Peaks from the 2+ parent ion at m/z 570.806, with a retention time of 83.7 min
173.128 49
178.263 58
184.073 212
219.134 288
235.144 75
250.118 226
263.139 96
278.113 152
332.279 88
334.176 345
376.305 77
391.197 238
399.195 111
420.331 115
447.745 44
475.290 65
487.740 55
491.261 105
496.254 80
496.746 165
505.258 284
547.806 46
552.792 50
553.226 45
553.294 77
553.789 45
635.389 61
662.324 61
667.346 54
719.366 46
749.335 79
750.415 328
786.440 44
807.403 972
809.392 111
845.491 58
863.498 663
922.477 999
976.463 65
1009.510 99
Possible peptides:
* NYLDRFLSL	very strong
Modifications: none
Formula: C53H81N13O15
Intensity explained: 56%
Backbone bonds with an ion: 7 of 8
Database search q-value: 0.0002
Taxon: Homo sapiens
Neutral mass: 1139.597 Da
Residues whose order the peaks leave open: N1-Y2
Identified fragments: 219.134 [y_2], 635.389 [y_5], 750.415 [y_6], 863.498 [y_7], 278.113 [b_2], 391.197 [b_3], 662.324 [b_5], 809.392 [b_6], 922.477 [b_7], 1009.510 [b_8], 505.258 [b_8^2], 845.491 [y_7-H2O], 496.254 [b_8-H2O^2], 496.746 [b_8-NH3^2], 250.118 [a_2]

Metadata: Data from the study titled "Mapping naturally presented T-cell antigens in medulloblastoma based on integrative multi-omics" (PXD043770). The sample under study is from Homo sapiens. Sample details: material: brain tumor tissue; clinical group: medulloblastoma; extract: HLA class I immunoprecipitation (W6/32). The peptides were analyzed without enzymatic digestion. Instrument: Orbitrap Fusion Lumos (fragmentation by CID).